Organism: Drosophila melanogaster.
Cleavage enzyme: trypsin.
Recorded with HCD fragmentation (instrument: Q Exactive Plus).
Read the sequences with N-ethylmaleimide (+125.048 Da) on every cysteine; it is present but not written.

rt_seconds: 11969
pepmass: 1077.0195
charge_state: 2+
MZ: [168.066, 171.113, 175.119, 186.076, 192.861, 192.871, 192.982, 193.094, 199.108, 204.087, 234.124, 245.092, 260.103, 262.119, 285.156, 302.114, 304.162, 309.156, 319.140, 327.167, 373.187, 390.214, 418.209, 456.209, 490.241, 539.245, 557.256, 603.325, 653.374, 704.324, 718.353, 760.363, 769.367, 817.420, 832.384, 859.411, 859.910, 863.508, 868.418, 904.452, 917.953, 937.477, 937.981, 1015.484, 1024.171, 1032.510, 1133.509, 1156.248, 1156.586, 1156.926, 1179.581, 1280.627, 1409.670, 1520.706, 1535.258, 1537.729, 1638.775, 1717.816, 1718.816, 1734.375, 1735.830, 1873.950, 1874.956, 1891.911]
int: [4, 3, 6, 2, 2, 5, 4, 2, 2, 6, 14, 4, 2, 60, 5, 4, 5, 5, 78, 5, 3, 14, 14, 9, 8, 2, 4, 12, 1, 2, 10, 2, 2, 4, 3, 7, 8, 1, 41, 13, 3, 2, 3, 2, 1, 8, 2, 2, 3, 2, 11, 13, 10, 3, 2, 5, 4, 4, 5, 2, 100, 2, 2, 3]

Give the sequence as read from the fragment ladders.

The precursor has m/z 1077.0195 and charge 2+, which gives a neutral mass of 2152.024 Da.

y ions read from the C-terminal end; the starting point is water plus a proton (19.018):
y1 175.119: +156.101 = R
y2 304.162: +129.043 = E
y3 490.241: +186.079 = W
y4 603.325: +113.084 = L/I
y5 718.353: +115.028 = D
y6 817.420: +99.067 = V
y7 904.452: +87.032 = S
y8 1032.510: +128.058 = Q
y9 1179.581: +147.071 = F
y10 1280.627: +101.046 = T
y11 1409.670: +129.043 = E
y12 1537.729: +128.059 = Q
y13 1638.775: +101.046 = T
y14 1735.830: +97.055 = P
y16 1891.911: +156.081 = maybe G + V; order not shown
Taking the last y ion from MH+ leaves 261.12 = maybe F + N; order not shown

b ladder (N-terminus first), start = proton (1.007):
b2 262.119: +261.112 = maybe F + N; order not shown
b3 319.140: +57.021 = G
b4 418.209: +99.069 = V

From these steps alone: [261.112 Da]GVPTQETFQSVDLWER. Mass does not tell L from I, so L stands for either.

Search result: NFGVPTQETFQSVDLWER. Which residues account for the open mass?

Gap 261.112 -> NF (261.111)
The whole peptide comes to 2152.023 Da, against 2152.024 measured.

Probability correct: 0.99
Assignments:
- 171.113: internal-PT-CO
- 175.119: y1
- 199.108: internal-PT
- 234.124: a2
- 245.092: b2-NH3
- 262.119: b2
- 302.114: b3-NH3
- 304.162: y2
- 309.156: internal-PTQ-H2O
- 319.140: b3
- 327.167: internal-PTQ
- 390.214: a4
- 418.209: b4
- 456.209: internal-PTQE
- 490.241: y3
- 557.256: internal-PTQET
- 603.325: y4
- 704.324: internal-PTQETF
- 718.353: y5
- 760.363: y12-H2O(2+)
- 769.367: y12(2+)
- 817.420: y6
- 859.411: y14-H2O(2+)
- 859.910: y14-NH3(2+)
- 868.418: y14(2+)
- 904.452: y7
- 917.953: y15(2+)
- 1015.484: y8-NH3
- 1032.510: y8
- 1179.581: y9
- 1280.627: y10
- 1409.670: y11
- 1520.706: y12-NH3
- 1537.729: y12
- 1638.775: y13
- 1717.816: y14-H2O
- 1718.816: y14-NH3
- 1735.830: y14
- 1891.911: y16